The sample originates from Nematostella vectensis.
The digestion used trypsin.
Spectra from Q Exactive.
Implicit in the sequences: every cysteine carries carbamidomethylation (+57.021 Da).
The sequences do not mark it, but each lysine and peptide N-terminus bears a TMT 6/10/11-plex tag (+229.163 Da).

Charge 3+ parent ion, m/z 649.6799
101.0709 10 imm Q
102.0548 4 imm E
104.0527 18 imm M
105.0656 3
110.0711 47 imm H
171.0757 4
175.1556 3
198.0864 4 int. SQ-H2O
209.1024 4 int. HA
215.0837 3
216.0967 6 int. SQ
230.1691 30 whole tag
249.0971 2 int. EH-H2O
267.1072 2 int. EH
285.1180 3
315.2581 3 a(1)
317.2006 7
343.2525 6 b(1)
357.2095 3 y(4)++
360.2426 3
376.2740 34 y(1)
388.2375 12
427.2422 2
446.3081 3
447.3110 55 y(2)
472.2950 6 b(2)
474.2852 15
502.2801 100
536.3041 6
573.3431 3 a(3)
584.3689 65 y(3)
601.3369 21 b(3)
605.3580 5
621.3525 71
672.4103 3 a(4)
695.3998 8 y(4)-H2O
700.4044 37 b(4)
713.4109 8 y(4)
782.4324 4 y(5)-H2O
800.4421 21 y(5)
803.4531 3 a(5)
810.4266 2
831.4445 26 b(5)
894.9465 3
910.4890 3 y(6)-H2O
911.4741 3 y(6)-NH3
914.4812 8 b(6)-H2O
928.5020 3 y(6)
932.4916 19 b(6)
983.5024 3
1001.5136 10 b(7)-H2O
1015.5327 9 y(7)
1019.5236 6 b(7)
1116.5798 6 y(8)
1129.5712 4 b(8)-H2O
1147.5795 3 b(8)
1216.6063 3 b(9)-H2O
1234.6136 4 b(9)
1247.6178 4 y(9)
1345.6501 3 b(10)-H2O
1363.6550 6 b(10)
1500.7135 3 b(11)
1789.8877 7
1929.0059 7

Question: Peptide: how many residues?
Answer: 13 residues long.

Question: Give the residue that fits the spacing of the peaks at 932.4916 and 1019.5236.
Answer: The gap equals 87.0320 and corresponds to serine (S), which has a residue mass of 87.0320.

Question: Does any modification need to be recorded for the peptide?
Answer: Negative.

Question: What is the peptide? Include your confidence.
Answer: LEEVMTSQSEHAK
Confidence: confident, 99%

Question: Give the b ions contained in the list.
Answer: b1, b2, b3, b4, b5, b6, b7, b8, b9, b10 and b11.

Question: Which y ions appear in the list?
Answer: y1, y2, y3, y4, y5, y6, y7, y8 and y9.

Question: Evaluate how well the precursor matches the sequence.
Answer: Referenced to the computed m/z of 649.6801, the error is -0.3 ppm.